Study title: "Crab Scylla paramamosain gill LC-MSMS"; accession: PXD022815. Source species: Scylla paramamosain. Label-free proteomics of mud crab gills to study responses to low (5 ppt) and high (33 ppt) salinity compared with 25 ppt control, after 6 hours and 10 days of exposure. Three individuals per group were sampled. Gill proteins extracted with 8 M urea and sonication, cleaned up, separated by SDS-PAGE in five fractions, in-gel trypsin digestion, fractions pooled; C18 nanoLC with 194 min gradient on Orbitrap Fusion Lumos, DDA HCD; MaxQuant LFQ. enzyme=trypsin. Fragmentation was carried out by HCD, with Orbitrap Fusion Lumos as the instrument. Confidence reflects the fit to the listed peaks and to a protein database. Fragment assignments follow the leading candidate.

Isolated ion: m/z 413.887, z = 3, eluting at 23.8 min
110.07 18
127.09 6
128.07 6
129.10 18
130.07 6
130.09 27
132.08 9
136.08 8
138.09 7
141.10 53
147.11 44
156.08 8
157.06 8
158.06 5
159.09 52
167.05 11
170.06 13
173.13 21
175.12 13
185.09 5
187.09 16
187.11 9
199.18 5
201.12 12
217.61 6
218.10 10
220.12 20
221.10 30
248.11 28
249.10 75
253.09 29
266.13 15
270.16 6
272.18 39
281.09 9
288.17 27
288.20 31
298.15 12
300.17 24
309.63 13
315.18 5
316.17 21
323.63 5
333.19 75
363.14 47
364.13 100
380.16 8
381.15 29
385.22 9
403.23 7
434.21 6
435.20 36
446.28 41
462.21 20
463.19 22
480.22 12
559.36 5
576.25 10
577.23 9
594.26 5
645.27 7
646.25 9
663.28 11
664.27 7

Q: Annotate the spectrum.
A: {"b3-NH3": 364.13, "b2-NH3": 249.10, "y2": 333.19, "imm W": 159.09, "b3-H2O": 363.14, "y1": 147.11, "y3": 446.28, "int. LW-CO": 272.18, "b3": 381.15, "int. HD": 253.09, "b2-H2O": 248.11, "y1-NH3": 130.09, "int. LW": 300.17, "b4-NH3": 463.19, "y2-NH3": 316.17, "int. SI-CO": 173.13, "b4-H2O": 462.21, "imm H": 110.07, "y1-H2O": 129.10, "b2": 266.13, "int. SI": 201.12, "b4": 480.22, "b6-H2O": 663.28, "b5-H2O": 576.25, "b5-NH3": 577.23, "b6-NH3": 664.27, "y2-H2O": 315.18, "b5": 594.26, "y4": 559.36}

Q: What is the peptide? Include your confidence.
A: QHDVNSILWK (prob. 0.99)

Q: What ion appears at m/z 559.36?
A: The m/z 559.36 peak is y4, meaning the last 4 residues (ILWK), charge 1+.